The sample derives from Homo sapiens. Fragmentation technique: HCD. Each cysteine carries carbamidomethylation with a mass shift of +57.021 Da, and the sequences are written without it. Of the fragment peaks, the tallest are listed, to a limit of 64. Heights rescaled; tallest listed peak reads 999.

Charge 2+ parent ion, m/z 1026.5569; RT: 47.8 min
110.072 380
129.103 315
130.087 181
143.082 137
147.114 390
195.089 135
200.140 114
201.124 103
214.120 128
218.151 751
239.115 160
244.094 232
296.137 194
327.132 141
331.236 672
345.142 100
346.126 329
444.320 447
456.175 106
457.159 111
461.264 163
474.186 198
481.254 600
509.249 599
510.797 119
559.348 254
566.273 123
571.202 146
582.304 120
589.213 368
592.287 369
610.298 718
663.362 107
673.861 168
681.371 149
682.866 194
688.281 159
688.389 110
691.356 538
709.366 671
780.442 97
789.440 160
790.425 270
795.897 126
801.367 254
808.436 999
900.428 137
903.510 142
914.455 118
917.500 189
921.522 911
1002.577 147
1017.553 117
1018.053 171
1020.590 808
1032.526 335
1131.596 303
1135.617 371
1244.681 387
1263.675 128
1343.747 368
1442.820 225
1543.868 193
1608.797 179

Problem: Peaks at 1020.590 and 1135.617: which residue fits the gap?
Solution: Subtraction gives 115.027, which matches the residue mass of aspartate (D) (115.027).

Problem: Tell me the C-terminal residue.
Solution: That is lysine (K).

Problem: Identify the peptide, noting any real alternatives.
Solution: AAATGHTVVLVDQTEDILAK, 99%

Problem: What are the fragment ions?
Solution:
- 110.072: Imm-H
- 129.103: y1-H2O
- 130.087: y1-NH3
- 143.082: b2
- 147.114: y1
- 195.089: int GH
- 200.140: y2-H2O
- 201.124: y2-NH3
- 214.120: b3
- 218.151: y2
- 239.115: int HT
- 244.094: int DQ
- 296.137: int TGH
- 327.132: int DQT-H2O
- 331.236: y3
- 345.142: int DQT
- 346.126: int TED
- 444.320: y4
- 461.264: b10^2
- 474.186: int DQTE
- 481.254: a6
- 509.249: b6
- 510.797: b11^2
- 559.348: y5
- 582.304: a7
- 592.287: b7-H2O
- 610.298: b7
- 673.861: b14-H2O^2
- 681.371: a8
- 682.866: b14^2
- 688.389: y6
- 691.356: b8-H2O
- 709.366: b8
- 780.442: a9
- 789.440: y7
- 790.425: b9-H2O
- 795.897: b16-H2O^2
- 808.436: b9
- 903.510: b10-H2O
- 917.500: y8
- 921.522: b10
- 1002.577: b11-H2O
- 1017.553: prec-H2O^2
- 1018.053: prec-NH3^2
- 1020.590: b11
- 1032.526: y9
- 1131.596: y10
- 1135.617: b12
- 1244.681: y11
- 1263.675: b13
- 1343.747: y12
- 1442.820: y13
- 1543.868: y14
- 1608.797: b16

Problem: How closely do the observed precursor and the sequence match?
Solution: m/z calculated: 1026.5522. Resulting error: +4.6 ppm.

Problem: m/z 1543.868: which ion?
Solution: mz=1543.868; ion=y14; description=the last 14 residues (TVVLVDQTEDILAK), charge 1+

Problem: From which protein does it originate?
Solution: Hydroxyacyl-coenzyme A dehydrogenase, mitochondrial (HADH, Q16836), residues 46 to 65.